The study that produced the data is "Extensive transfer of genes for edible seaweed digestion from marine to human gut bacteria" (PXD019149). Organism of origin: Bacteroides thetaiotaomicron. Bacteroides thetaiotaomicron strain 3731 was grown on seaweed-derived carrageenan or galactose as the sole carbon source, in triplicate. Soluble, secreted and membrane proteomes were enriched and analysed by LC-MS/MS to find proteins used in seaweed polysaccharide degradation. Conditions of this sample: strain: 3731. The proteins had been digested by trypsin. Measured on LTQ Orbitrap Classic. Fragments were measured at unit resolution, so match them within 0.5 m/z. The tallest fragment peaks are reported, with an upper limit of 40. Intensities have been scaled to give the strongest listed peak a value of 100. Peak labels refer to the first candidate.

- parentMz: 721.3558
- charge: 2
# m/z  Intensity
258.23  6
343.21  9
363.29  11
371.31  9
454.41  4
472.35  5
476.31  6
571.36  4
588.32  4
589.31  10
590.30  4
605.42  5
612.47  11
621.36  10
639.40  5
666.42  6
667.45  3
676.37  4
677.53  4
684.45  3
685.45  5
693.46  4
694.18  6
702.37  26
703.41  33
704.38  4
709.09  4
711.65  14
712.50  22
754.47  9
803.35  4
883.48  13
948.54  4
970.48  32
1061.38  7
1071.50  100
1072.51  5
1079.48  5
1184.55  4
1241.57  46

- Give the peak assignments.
  363.29 is y3; 476.31 is y4; 639.40 is y5; 754.47 is y6; 883.48 is y7; 970.48 is y8; 1071.50 is y9; 1184.55 is y10; 1241.57 is y11; 258.23 is b3; 371.31 is b4; 472.35 is b5; 803.35 is b8; 1079.48 is b10; 612.47 is y11-18(2+); 454.41 is b5-18; 948.54 is b9-18; 343.21 is a4; 621.36 is y5-18 or y11(2+); 712.50 is prec-18(2+); 1072.51 is y9 isotope

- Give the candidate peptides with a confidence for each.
  SIGITSEDYITDK
Confidence in the match: confident

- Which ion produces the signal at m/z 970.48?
  The ion at m/z 970.48 is y8, corresponding to the last 8 residues (SEDYITDK), charge 1+.